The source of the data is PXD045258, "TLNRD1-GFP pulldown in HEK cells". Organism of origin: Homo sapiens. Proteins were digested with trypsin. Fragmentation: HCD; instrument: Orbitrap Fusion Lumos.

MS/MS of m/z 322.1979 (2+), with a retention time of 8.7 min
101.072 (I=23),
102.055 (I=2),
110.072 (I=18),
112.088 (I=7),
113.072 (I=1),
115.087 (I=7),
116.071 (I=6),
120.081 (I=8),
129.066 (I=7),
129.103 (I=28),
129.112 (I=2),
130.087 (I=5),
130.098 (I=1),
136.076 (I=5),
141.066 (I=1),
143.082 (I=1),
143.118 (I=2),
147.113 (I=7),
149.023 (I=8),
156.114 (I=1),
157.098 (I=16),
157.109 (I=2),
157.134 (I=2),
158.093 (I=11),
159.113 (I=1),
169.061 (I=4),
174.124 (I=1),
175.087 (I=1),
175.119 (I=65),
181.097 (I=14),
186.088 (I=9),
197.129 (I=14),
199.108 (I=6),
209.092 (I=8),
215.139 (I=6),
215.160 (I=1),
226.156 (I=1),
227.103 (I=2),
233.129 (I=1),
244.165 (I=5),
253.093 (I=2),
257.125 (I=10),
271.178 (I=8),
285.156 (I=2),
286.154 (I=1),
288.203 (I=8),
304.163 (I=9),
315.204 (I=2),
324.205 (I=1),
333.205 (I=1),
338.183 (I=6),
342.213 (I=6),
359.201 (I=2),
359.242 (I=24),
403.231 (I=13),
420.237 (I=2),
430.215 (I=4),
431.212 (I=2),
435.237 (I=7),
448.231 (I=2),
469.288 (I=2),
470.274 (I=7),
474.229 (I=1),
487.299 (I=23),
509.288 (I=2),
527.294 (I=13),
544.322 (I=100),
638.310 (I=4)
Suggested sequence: GVAGALR, 0.35; or VGGALAR, 0.20
The evidence is split between these peptides.
Fragment matches, assuming the first: y1 +R (175.119) | y2 +L (288.203) | y3 +A (359.242) | y5 +AG (487.299) | b2 +GV (157.098) | b4 +AG (285.156) | y1-18 (157.109) | y1-17 (158.093) | y2-17 (271.178) | y3-17 (342.213) | y5-17 (470.274) | b5-18 (338.183) | a2 (129.103) | R-17 immonium (112.088)